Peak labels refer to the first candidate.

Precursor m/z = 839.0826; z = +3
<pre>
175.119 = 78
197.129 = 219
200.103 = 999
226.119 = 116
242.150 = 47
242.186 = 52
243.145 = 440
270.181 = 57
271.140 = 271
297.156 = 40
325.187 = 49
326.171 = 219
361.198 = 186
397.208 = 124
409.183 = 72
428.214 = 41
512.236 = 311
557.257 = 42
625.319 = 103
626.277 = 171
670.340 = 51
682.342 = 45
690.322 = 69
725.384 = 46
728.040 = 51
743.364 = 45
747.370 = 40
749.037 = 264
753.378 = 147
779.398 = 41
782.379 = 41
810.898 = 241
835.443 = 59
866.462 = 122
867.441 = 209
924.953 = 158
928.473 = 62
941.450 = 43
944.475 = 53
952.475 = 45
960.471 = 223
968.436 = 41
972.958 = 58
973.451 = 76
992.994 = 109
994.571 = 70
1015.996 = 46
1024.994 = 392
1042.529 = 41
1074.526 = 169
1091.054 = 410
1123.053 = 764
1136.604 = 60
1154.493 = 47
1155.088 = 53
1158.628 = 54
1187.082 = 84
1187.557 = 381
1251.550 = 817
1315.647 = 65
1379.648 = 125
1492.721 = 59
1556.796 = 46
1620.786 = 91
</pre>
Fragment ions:
m/z 175.12: y1 +R
m/z 361.20: y2 +W
m/z 968.44: y7
m/z 1154.49: y9 +GE
m/z 1251.55: y10 +P
m/z 626.28: y10^2+
m/z 1379.65: y11 +K
m/z 690.32: y11^2+
m/z 1492.72: y12 +L
m/z 1620.79: y14 +GA
m/z 810.90: y14^2+
m/z 867.44: y15^2+ +I
m/z 924.95: y16^2+ +D
m/z 960.47: y17^2+ +A
m/z 1024.99: y18^2+ +E
m/z 1074.53: y19^2+ +V
m/z 1123.05: y20^2+ +P
m/z 1187.08: y22^2+ +GA
m/z 200.10: b3 +AAG
m/z 271.14: b4 +A
m/z 952.48: b11
m/z 1136.60: b13 +AL
m/z 1187.56: y10-CH4SO
m/z 1315.65: y11-CH4SO
m/z 1556.80: y14-CH4SO
m/z 835.44: y15-CH4SO^2+
m/z 928.47: y17-CH4SO^2+
m/z 992.99: y18-CH4SO^2+
m/z 1016.00: y18-H2O^2+
m/z 1042.53: y19-CH4SO^2+
m/z 1091.05: y20-CH4SO^2+
m/z 1155.09: y22-CH4SO^2+
m/z 243.15: a4
m/z 197.13: int(PV)
m/z 226.12: int(GAP)
m/z 242.15: int(IGA)
m/z 242.19: int(LK)
m/z 297.16: int(AGAP)
m/z 325.19: int(GAPV)
m/z 326.17: int(PVE)
m/z 397.21: int(APVE)
m/z 512.24: int(PVEAD)
m/z 625.32: int(PVEADI)
Rank 1: AAGAPVEADIGALKPGEMM(ox)TVEWR
Posterior probability: 50%
Alternatives: AAGAPVEADIGALKPGEM(ox)MTVEWR 50%
The peaks do not settle the modification site.
Protein match: Ubiquinol-cytochrome c reductase iron-sulfur subunit (qcrA, Q0K6A5); Position in protein: 48-71; Protein's organism: Cupriavidus necator; Measured neutral mass: 2514.226 Da

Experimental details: The sample comes from Cupriavidus necator H16. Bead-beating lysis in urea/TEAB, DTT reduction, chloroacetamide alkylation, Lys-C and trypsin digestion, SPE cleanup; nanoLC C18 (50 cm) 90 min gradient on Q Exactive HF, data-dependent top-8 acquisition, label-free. Experimental condition: strain: H16 (DSM 428); genome: GCA_000009285.2; material: whole cells; setting: chemostat steady state; medium: minimal medium, ammonium limitation (fructose carbon source); dilution rate: 0.20 per hour. The sample was digested using trypsin. Instrument used: Q Exactive HF. Fragmentation used: HCD.